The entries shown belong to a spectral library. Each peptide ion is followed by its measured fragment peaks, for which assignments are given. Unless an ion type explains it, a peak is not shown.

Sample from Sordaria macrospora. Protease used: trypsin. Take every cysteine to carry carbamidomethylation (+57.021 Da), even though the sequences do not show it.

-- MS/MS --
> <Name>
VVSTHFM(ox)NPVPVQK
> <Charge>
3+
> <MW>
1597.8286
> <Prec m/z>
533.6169
110.068 / 9 immonium H; 120.081 / 16 immonium F; 129.102 / 16 y1-H2O
130.086 / 6 y1-NH3; 147.113 / 10 y1; 169.133 / 14 internal-PV-CO
171.149 / 73 a2; 197.128 / 11 internal-PV; 199.144 / 18 b2
257.162 / 11 y2-H2O; 258.145 / 21 y2-NH3; 275.171 / 19 y2
285.133 / 2 internal-HF; 308.134 / 3 internal-STH-H2O; 325.187 / 20 internal-PVQ
326.143 / 9 internal-STH; 357.214 / 1 y3-NH3; 374.240 / 5 y3
453.284 / 2 y4-H2O; 454.267 / 2 y4-NH3; 466.716 / 1 b8^2+
471.292 / 100 y4; 473.214 / 7 internal-STHF; 524.282 / 1 b5
570.364 / 2 y5; 606.811 / 5 y10^2+; 613.308 / 5 b11^2+
667.415 / 13 y6; 668.852 / 4 y12-CH4SO^2+; 671.345 / 2 b6
700.848 / 10 y12^2+; 750.384 / 5 y13^2+; 781.451 / 6 y7
818.379 / 3 b7; 864.489 / 6 y8-CH4SO; 904.438 / 1 a8
914.422 / 2 b8-H2O; 928.482 / 6 y8; 932.429 / 32 b8
1029.472 / 8 b9; 1075.562 / 10 y9; 1148.622 / 8 y10-CH4SO
Est. probability: 0.99

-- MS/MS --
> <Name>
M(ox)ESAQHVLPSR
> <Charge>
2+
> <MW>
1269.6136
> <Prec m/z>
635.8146
110.071 / 16 immonium H; 175.119 / 33 y1; 277.085 / 23 b2
342.177 / 13 y3-NH3; 359.204 / 100 y3; 410.221 / 7 y7-NH3^2+
472.288 / 79 y4; 496.733 / 9 b9-NH3^2+; 497.770 / 7 y9^2+
571.354 / 55 y5; 603.811 / 76 precursor-CH4SO^2+; 626.811 / 7 precursor-H2O^2+
700.276 / 16 b6; 708.415 / 77 y6; 771.345 / 9 a7
799.343 / 17 b7; 836.474 / 15 y7; 848.420 / 15 b8-CH4SO
907.499 / 27 y8; 912.427 / 33 b8; 994.537 / 39 y9
Est. probability: 0.99